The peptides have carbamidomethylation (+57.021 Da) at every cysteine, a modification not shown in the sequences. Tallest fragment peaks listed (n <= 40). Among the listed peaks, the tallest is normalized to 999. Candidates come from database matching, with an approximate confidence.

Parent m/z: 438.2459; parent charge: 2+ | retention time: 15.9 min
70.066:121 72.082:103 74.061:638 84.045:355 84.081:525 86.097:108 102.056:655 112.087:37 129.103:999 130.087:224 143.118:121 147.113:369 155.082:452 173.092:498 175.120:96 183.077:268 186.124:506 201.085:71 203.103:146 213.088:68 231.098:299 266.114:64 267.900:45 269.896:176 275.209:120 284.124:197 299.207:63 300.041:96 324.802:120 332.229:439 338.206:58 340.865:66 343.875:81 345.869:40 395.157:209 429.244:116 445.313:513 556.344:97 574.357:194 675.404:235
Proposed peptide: EATELGKK
ID confidence: secure
Formula: C37H66N10O14; Monoisotopic mass: 874.4760 Da; Matched intensity: 81%; Bonds covered: 6 of 7
Marked peaks:
70.066 121 ?
72.082 103 ?
74.061 638 immonium T
84.045 355 immonium E-H2O
84.081 525 immonium K-NH3
86.097 108 immonium L/I
102.056 655 a1
112.087 37 ?
129.103 999 y1-H2O
130.087 224 y1-NH3
143.118 121 ?
147.113 369 y1
155.082 452 ?
173.092 498 a2
175.120 96 ?
183.077 268 b2-H2O
186.124 506 GK internal
201.085 71 b2
203.103 146 TE-CO internal
213.088 68 TE-H2O internal
231.098 299 TE internal
266.114 64 ?
267.900 45 ?
269.896 176 ?
275.209 120 y2
284.124 197 b3-H2O
299.207 63 LGK internal
300.041 96 ?
324.802 120 ?
332.229 439 y3
338.206 58 y6++
340.865 66 ?
343.875 81 ?
345.869 40 ?
395.157 209 ?
429.244 116 precursor-H2O++
445.313 513 y4
556.344 97 y5-H2O
574.357 194 y5
675.404 235 y6

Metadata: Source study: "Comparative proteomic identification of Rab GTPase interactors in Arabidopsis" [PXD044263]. Organism: Arabidopsis thaliana. Experimental condition: strain: Col-0; material: roots; treatment: naphthyl acetic acid; dose: 5 µM; time: 3 days after treatment (17 days growth); medium: 0.3x Murashige and Skoog, 1% sucrose, liquid; extract: anti-GFP co-immunoprecipitation of crosslinked microsomes. Digestion of the proteins employed trypsin. Acquired on Q Exactive.